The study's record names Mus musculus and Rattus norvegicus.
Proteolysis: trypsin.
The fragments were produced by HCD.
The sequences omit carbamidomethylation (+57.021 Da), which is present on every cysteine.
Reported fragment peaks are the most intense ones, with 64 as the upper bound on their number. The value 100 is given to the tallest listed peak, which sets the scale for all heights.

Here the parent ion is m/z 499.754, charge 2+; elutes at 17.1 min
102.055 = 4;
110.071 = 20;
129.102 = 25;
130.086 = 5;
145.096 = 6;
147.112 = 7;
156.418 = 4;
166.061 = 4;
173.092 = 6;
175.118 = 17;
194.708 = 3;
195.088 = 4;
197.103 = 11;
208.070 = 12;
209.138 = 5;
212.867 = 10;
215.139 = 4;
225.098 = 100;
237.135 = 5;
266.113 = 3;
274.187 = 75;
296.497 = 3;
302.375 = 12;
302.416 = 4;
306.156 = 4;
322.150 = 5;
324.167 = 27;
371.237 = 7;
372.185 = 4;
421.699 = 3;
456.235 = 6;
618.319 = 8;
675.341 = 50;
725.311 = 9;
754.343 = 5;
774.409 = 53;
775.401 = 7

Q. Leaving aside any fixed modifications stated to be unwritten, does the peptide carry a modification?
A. Negative.

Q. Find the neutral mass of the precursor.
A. 997.493 Da, obtained as 2 × (m/z − 1.00728).

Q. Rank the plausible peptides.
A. SHVGSAADVR
Confidence in the match: confident, 99%

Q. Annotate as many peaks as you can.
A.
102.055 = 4 [?];
110.071 = 20 [imm. H];
129.102 = 25 [?];
130.086 = 5 [?];
145.096 = 6 [?];
147.112 = 7 [?];
156.418 = 4 [?];
166.061 = 4 [?];
173.092 = 6 [?];
175.118 = 17 [y1];
194.708 = 3 [?];
195.088 = 4 [?];
197.103 = 11 [a2];
208.070 = 12 [?];
209.138 = 5 [int. HV-CO];
212.867 = 10 [?];
215.139 = 4 [?];
225.098 = 100 [b2];
237.135 = 5 [int. HV];
266.113 = 3 [?];
274.187 = 75 [y2];
296.497 = 3 [?];
302.375 = 12 [?];
302.416 = 4 [?];
306.156 = 4 [b3-H2O];
322.150 = 5 [?];
324.167 = 27 [b3];
371.237 = 7 [?];
372.185 = 4 [y3-NH3];
421.699 = 3 [?];
456.235 = 6 [y9++];
618.319 = 8 [y6];
675.341 = 50 [y7];
725.311 = 9 [?];
754.343 = 5 [?];
774.409 = 53 [y8];
775.401 = 7 [y8 M+1]

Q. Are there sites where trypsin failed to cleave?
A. No.

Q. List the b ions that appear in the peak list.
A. b2 and b3.

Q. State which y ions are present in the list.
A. y1, y2, y6, y7, y8 and y9.